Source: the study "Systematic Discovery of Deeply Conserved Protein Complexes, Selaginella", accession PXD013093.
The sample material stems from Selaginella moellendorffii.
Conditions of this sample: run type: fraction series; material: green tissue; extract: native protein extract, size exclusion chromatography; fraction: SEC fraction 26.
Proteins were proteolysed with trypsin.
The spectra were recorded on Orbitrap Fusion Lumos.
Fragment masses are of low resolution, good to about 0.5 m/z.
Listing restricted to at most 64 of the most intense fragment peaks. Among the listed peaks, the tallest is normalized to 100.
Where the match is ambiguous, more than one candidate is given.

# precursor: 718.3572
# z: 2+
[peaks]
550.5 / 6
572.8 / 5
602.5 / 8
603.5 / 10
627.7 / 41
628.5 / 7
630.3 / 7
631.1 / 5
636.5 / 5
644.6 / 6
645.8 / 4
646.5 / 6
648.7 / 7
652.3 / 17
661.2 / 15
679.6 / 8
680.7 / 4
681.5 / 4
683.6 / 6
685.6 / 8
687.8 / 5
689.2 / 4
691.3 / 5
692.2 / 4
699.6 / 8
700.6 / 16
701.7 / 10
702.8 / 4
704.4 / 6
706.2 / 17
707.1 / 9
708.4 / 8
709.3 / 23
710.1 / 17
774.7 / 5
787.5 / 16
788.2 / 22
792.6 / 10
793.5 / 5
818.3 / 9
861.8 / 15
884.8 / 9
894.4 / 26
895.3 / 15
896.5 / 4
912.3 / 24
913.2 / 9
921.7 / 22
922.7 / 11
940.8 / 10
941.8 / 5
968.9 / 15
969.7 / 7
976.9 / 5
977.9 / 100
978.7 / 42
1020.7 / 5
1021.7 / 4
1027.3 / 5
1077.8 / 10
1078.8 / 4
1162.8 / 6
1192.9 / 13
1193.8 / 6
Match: DKDGVELEFEVR (0.99)
Mods: none
Chemical formula: C62H98N16O23
Explained intensity: 22%
Bonds covered: 9 of 11
Protein: FAD-binding domain-containing protein (SELMODRAFT_445903, D8SM72)
Protein's organism: Selaginella moellendorffii
Assigned peaks: [(709.3, "p-H2O²⁺"), (921.7, "y7"), (661.2, "y11²⁺"), (1192.9, "y10"), (922.7, "y7 13C"), (792.6, "y6"), (1077.8, "y9"), (679.6, "y5"), (1162.8, "b10"), (1193.8, "y10 13C"), (550.5, "y4"), (644.6, "b6"), (1020.7, "y8"), (774.7, "y6-H2O"), (793.5, "y6 13C"), (1078.8, "y9 13C"), (680.7, "y5 13C"), (1021.7, "y8 13C")]